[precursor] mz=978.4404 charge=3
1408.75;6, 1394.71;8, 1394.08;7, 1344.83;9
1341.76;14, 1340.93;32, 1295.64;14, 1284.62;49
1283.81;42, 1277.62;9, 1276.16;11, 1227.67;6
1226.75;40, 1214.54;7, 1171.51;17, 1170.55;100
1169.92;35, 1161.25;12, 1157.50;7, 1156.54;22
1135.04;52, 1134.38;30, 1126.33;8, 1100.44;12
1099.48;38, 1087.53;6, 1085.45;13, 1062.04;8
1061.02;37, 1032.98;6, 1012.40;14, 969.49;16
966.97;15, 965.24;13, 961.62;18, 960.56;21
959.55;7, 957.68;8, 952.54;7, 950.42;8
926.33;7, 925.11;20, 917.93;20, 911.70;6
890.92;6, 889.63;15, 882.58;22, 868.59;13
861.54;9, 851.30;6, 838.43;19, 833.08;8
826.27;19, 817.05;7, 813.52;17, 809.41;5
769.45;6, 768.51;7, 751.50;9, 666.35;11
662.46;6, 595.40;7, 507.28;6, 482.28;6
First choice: GPVLDIAFC[Carbamidomethyl]PHNDDVIASC[Propionamide]SEDC[Carbamidomethyl]TVK (prob. 90%)
PTMs: carbamidomethylation on C9, propionamide on C19 and carbamidomethylation on C23
Formula: C123H193N33O44S3
Monoisotopic mass: 2932.3041 Da
Precursor mass error: -1.6 ppm
Share of listed intensity explained: 58%
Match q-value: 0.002
Measured neutral mass: 2932.299 Da
Order not fixed by the main ion series: G1-V3, L4-D5, C9-V15, C23-T24
Matched peaks: b5 at 482.28 | y4 at 507.28 | b6 at 595.40 | b7 at 666.35 | y6 at 751.50 | b8 at 813.52 | b15-H2O 2+ at 817.05 | b15 2+ at 826.27 | y7 at 838.43 | b16 2+ at 882.58 | b17 2+ at 917.93 | b18-H2O 2+ at 952.54 | y8 at 1012.40 | y18 2+ at 1061.02 | y9 at 1099.48 | y9 isotope at 1100.44 | y19 2+ at 1134.38 | b21 2+ at 1156.54 | y20-H2O 2+ at 1161.25 | y20 2+ at 1169.92 | y10 at 1170.55 | y10 isotope at 1171.51 | y21 2+ at 1226.75 | y11 or y22 2+ at 1283.81 | y23 2+ at 1340.93 | b24 2+ at 1344.83 | b25 2+ at 1394.08

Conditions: The sample analysed here came from Magallana gigas. Sample conditions: material: gill mitochondria; extract: phosphoprotein-enriched mitochondrial proteins. enzyme=trypsin. Which fragmentation method? CID. Fragments were measured at unit resolution, so match them within 0.5 m/z.